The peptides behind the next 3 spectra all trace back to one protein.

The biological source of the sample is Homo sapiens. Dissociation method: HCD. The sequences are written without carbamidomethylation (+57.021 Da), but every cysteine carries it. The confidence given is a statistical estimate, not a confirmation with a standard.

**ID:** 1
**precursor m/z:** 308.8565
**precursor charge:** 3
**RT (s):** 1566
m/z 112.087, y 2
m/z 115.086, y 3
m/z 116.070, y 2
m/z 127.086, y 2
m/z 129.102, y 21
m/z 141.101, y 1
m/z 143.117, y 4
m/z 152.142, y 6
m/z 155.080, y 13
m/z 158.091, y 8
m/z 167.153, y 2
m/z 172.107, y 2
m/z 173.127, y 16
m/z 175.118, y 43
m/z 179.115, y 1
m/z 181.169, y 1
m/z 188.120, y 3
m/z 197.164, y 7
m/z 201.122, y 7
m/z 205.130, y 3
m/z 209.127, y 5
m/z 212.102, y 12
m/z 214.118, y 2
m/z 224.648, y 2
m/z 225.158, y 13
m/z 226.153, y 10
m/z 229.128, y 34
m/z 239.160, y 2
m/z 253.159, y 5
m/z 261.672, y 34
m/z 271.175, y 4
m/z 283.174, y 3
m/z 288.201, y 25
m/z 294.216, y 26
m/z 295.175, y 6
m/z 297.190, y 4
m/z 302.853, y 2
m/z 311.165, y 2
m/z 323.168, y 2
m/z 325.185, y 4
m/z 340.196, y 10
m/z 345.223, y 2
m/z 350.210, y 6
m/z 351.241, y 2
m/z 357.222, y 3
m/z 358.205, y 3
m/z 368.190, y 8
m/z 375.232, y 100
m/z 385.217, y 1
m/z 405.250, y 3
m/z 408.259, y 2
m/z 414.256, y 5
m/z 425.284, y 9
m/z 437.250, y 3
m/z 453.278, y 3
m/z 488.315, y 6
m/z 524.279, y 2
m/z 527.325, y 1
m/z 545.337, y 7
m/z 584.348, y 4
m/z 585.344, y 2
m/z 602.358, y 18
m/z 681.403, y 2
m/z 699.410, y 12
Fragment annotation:
mz,ion
175.118,y_1 +R
288.201,y_2 +L
375.232,y_3 +S
188.120,y_3^2
488.315,y_4 +L
545.337,y_5 +G
602.358,y_6 +G
699.410,y_7 +P
350.210,y_7^2
414.256,y_8^2 +K
226.153,b_2 +PK
437.250,b_5 +PGG
158.091,y_1-17
271.175,y_2-17
357.222,y_3-18
358.205,y_3-17
179.115,y_3-18^2
527.325,y_5-18
584.348,y_6-18
681.403,y_7-18
405.250,y_8-18^2
209.127,b_2-17
302.853,precursor-18^3
127.086,internal PG-28
155.080,internal PG
173.127,internal LS-28
201.122,internal LS
212.102,internal PGG
283.174,internal KPG
325.185,internal PGGL
340.196,internal KPGG
112.087,Imm-R-17
Shortlist:
1) PKPGGLSLR | 99%

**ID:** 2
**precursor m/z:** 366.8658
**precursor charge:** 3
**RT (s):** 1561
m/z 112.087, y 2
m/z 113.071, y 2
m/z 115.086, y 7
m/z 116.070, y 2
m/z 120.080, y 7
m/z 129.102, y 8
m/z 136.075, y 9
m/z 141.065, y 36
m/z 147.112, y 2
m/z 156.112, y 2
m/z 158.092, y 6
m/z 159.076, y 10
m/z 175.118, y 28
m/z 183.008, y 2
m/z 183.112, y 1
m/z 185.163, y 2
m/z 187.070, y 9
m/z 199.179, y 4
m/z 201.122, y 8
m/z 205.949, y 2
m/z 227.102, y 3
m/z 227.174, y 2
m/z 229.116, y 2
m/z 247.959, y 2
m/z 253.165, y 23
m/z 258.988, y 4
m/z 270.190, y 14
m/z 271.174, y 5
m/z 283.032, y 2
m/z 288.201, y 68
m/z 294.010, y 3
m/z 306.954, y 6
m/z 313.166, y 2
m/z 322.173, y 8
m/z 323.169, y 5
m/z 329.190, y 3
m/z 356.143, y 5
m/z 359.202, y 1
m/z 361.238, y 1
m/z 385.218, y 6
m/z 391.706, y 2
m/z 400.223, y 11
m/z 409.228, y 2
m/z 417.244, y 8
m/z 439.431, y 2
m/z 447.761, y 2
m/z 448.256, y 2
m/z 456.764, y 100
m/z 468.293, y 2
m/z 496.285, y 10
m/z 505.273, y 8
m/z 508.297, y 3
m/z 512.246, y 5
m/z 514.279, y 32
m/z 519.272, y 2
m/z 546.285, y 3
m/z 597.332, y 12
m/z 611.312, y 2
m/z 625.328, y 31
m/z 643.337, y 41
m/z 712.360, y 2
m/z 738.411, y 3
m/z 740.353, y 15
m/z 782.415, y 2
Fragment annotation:
mz,ion
175.118,y_1 +R
288.201,y_2 +I
417.244,y_3 +E
546.285,y_4 +E
643.337,y_5 +P
322.173,y_5^2
400.223,y_6^2 +R
456.764,y_7^2 +L
514.279,y_8^2 +D
187.070,b_2 +AD
158.092,y_1-17
270.190,y_2-18
271.174,y_2-17
625.328,y_5-18
313.166,y_5-18^2
782.415,y_6-17
391.706,y_6-17^2
447.761,y_7-18^2
448.256,y_7-17^2
505.273,y_8-18^2
159.076,a_2
201.122,internal DL-28
227.102,internal PE
229.116,internal DL
356.143,internal PEE
385.218,internal DLR
496.285,internal LRPE
512.246,internal RPEE
112.087,Imm-R-17
Shortlist:
1) ADLRPEEIR | 99%

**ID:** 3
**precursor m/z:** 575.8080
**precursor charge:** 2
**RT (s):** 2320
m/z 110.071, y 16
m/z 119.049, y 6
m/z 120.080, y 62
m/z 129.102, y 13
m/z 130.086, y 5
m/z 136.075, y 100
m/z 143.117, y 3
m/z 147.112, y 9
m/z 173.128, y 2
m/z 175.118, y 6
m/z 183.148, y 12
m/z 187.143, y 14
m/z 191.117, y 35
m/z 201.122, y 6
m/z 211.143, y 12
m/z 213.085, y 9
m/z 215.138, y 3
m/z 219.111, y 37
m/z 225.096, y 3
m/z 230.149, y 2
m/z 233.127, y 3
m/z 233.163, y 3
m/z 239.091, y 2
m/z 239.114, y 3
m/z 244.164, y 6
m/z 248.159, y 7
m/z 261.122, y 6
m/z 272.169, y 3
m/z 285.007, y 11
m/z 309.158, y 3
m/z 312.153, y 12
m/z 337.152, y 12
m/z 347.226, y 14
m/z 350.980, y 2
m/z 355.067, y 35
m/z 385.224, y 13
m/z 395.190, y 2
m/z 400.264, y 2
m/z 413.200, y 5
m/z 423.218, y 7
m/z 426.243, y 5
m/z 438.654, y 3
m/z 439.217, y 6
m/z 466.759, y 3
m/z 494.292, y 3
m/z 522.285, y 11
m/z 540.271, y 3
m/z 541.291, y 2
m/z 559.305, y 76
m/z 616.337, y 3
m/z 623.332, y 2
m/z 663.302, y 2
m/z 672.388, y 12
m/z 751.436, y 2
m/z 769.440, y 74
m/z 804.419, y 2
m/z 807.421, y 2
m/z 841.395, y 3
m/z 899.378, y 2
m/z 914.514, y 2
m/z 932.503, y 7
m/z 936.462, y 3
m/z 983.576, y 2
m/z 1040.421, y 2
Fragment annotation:
mz,ion
147.112,y_1 +K
248.159,y_2 +T
347.226,y_3 +V
559.305,y_5 +PN[Deamidated]
672.388,y_6 +L
769.440,y_7 +P
385.224,y_7^2
932.503,y_8 +Y
466.759,y_8^2
219.111,b_2 +FA
129.102,y_1-18
130.086,y_1-17
230.149,y_2-18
541.291,y_5-18
751.436,y_7-18
191.117,a_2
173.128,internal VT-28
183.148,internal PL-28
201.122,internal VT
211.143,internal PL
213.085,internal PN[Deamidated]
233.127,internal YP-28
261.122,internal YP
312.153,internal PN[Deamidated]V
413.200,internal PN[Deamidated]VT
423.218,internal PLPN[Deamidated]
522.285,internal PLPN[Deamidated]V
623.332,internal PLPN[Deamidated]VT
120.080,Imm-F
136.075,Imm-Y
Shortlist:
1) FAYPLPN[Deamidated]VTK | 99%

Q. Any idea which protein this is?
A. Carbohydrate sulfotransferase 14 (CHST14, Q8NCH0).

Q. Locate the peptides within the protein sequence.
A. PKPGGLSLR (88-96), ADLRPEEIR (192-200), FAYPLPNVTK (362-371).

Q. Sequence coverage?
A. In residues: 28 of 376, or 7%.